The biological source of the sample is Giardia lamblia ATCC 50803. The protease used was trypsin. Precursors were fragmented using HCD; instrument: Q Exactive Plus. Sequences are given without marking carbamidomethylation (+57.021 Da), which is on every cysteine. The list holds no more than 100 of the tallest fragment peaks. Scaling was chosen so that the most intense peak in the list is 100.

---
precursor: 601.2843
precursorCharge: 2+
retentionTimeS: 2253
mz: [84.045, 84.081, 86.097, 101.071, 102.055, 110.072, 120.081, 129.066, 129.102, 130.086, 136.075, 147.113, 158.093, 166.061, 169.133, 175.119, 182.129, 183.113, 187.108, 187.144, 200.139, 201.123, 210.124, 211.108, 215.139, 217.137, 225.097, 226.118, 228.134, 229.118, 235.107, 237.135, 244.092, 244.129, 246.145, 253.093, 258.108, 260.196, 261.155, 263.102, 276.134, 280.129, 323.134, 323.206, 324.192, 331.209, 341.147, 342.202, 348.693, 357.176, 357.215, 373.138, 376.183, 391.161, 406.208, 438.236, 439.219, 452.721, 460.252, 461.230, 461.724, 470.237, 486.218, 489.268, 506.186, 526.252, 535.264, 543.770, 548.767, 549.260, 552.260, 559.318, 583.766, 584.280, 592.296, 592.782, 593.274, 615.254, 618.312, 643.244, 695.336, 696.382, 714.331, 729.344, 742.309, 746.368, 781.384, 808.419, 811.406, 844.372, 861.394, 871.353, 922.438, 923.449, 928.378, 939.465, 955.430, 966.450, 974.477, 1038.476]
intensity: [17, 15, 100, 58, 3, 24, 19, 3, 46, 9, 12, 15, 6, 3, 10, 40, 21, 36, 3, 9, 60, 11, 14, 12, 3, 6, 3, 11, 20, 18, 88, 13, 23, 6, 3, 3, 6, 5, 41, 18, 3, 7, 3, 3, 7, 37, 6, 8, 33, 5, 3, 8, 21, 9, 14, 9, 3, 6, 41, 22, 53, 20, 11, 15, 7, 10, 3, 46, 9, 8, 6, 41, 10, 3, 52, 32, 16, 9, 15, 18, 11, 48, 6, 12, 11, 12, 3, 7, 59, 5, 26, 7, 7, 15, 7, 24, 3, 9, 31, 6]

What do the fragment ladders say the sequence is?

For the precursor at m/z 601.2843 in charge state 2+, the neutral mass is 1200.554 Da.

Starting from water plus a proton (19.018), the y series reads from the C-terminus:
y1 175.119: +156.101 = R
y ion 331.209: +156.090 = perhaps R, or G + V (order unknown)
y ion 460.252: +129.043 = E
y ion 559.318: +99.066 = V
y ion 696.382: +137.064 = H
y ion 811.406: +115.024 = D
y ion 939.465: +128.059 = Q
Subtracting the last y ion from MH+: 262.10 = perhaps D + F, or M + M (order unknown)

With a proton (1.007) as the starting point, the b ladder from the N-terminus reads:
b2 263.102: +262.095 = perhaps D + F, or M + M (order unknown)
b3 391.161: +128.059 = Q
b4 506.186: +115.025 = D
b5 643.244: +137.058 = H
b6 742.309: +99.065 = V
b7 871.353: +129.044 = E
b8 928.378: +57.025 = G
The last b ion falls 255.17 short of MH+ minus water, which corresponds to perhaps R + V (order unknown)

Between the cleavages of b 928.378 and y 175.119, by the precursor mass: 99.07 = V

What the steps support is (262.095 Da)QDHVEGVR; they leave the rest open.

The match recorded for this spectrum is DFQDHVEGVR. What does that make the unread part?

The gap of 262.095 is DF, calculated 262.095.
Calculated mass 1200.552 Da; observed 1200.554 Da.

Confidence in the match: firm
Peak identities:
- E-H2O immonium, 84.05
- Q immonium, 101.07
- E immonium, 102.06
- H immonium, 110.07
- F immonium, 120.08
- y1-NH3, 158.09
- y1, 175.12
- internal VE-CO, 201.12
- internal VE-H2O, 211.11
- internal DH-CO, 225.10
- internal VE, 229.12
- a2, 235.11
- internal HV, 237.14
- internal QD, 244.09
- internal DH, 253.09
- b2, 263.10
- internal FQ, 276.13
- y3, 331.21
- y6(2+), 348.69
- b3, 391.16
- y7(2+), 406.21
- y4, 460.25
- y8-H2O(2+), 461.23
- y8-NH3(2+), 461.72
- y8(2+), 470.24
- b4, 506.19
- y9(2+), 543.77
- y5, 559.32
- a5, 615.25
- b5, 643.24
- y6, 696.38
- b6, 742.31
- y7, 811.41
- b7, 871.35
- y8-NH3, 922.44
- b8, 928.38
- y8, 939.47